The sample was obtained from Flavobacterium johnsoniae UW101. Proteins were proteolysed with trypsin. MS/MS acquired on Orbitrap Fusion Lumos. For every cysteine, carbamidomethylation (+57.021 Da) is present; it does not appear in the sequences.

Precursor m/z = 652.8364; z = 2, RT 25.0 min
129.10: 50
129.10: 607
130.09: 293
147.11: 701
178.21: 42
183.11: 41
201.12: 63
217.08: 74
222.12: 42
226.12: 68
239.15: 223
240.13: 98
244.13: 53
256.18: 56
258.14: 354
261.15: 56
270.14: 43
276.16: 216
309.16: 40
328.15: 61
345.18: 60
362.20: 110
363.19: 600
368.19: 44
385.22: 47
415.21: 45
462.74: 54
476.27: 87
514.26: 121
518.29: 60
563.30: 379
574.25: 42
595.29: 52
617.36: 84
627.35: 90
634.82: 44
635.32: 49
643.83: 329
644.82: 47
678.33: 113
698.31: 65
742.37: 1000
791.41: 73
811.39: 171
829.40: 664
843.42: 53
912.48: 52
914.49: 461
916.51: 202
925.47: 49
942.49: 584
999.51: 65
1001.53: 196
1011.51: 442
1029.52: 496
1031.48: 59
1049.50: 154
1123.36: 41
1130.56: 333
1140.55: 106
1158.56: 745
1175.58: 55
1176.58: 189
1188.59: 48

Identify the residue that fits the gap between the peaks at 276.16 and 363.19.
The gap comes to 87.03. The residue that fits is serine (S), residue mass 87.03.

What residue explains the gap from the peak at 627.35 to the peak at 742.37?
The gap equals 115.02 and corresponds to aspartate (D), which has a residue mass of 115.03.

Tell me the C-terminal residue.
That is lysine (K).

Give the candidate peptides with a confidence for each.
VREEIDSLSEK 0.99

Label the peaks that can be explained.
742.37 → b6
1158.56 → b10
147.11 → y1
829.40 → b7
129.10 → y1-H2O
363.19 → y3
942.49 → b8
1029.52 → b9
914.49 → a8
1011.51 → b9-H2O
563.30 → y5
258.14 → y2-H2O
1130.56 → a10
643.83 → parent-H2O^2
130.09 → y1-NH3
239.15 → b2-NH3
276.16 → y2
1001.53 → a9
811.39 → b7-H2O
1049.50 → y9
514.26 → b4
678.33 → y6
1140.55 → b10-H2O
627.35 → b5
476.27 → y4
217.08 → int. SE
791.41 → y7
201.12 → int. SL
345.18 → y3-H2O
1031.48 → y9-H2O
256.18 → b2
462.74 → b8-H2O^2
385.22 → b3
415.21 → b7^2
368.19 → b3-NH3
183.11 → int. SL-H2O
Probable second peptide in the scan: SGDKGELVGVTGGK, 2+, precursor 652.35. Ions: y3 261.15, y4 362.20, y6 518.29, b6 574.25, y7 617.36, b9 843.42, y10 916.51